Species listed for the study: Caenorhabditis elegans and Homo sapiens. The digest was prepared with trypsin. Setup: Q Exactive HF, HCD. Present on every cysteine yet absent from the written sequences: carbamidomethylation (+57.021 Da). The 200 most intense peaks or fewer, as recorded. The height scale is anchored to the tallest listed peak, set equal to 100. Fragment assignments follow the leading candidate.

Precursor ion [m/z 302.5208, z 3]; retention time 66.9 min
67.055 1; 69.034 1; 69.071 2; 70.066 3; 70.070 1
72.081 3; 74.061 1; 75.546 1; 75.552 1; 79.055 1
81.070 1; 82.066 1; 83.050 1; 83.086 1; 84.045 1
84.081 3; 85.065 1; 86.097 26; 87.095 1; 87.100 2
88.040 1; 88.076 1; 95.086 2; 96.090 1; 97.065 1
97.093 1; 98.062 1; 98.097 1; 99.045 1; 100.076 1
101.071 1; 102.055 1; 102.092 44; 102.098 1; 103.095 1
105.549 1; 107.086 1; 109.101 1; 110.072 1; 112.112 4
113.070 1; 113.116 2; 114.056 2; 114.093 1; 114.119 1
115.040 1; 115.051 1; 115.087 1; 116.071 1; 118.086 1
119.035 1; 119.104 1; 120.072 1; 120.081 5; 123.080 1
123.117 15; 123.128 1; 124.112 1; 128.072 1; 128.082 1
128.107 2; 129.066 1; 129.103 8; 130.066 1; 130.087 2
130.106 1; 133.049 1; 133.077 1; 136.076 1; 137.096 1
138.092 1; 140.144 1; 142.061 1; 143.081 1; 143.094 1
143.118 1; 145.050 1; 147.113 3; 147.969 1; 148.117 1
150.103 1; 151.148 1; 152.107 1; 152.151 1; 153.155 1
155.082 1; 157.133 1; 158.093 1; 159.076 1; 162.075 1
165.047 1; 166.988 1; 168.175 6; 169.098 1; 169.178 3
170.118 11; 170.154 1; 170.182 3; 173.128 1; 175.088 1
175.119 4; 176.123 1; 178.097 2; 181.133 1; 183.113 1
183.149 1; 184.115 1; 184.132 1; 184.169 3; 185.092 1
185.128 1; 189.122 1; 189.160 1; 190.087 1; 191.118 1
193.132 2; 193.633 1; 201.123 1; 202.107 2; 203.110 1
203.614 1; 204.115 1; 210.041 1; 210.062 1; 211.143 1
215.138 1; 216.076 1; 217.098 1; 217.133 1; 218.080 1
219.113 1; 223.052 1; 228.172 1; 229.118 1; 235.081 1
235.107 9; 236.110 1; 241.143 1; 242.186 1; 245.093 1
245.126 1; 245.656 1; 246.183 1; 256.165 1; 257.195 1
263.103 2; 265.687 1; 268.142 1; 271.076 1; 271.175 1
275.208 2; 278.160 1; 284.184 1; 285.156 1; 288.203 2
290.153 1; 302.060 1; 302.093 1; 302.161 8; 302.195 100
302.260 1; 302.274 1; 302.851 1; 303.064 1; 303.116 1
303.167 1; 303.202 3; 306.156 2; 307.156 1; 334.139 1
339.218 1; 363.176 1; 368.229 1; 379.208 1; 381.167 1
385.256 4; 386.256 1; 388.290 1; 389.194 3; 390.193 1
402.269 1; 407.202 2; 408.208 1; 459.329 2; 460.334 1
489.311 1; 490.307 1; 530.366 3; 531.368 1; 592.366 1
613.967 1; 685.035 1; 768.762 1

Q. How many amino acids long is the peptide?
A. Residues: 8.

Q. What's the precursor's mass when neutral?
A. From (m/z − 1.00728) × 3 we get 904.541 Da.

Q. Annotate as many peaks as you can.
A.
- 147.11: y1 +K
- 74.06: y1²⁺
- 275.21: y2 +K
- 388.29: y3 +L
- 459.33: y4 +A
- 530.37: y5 +A
- 265.69: y5²⁺
- 339.22: y6²⁺ +F
- 229.12: b2 +ID
- 129.10: y1-H2O
- 130.09: y1-NH3
- 257.20: y2-H2O
- 201.12: a2
- 256.17: int. AAL
- 334.14: int. DFA
- 84.08: imm. K-NH3
- 86.10: imm. L/I
- 88.04: imm. D
- 120.08: imm. F
- 87.10: imm. L/I iso1
- 130.11: y1-H2O iso1
- 148.12: y1 iso1
- 460.33: y4 iso1
- 531.37: y5 iso1

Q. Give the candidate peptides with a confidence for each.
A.
1. IDFAALKK, 99%

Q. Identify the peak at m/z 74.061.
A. Ion y1²⁺ is the peak at m/z 74.061: the last residue (K), charge 2+.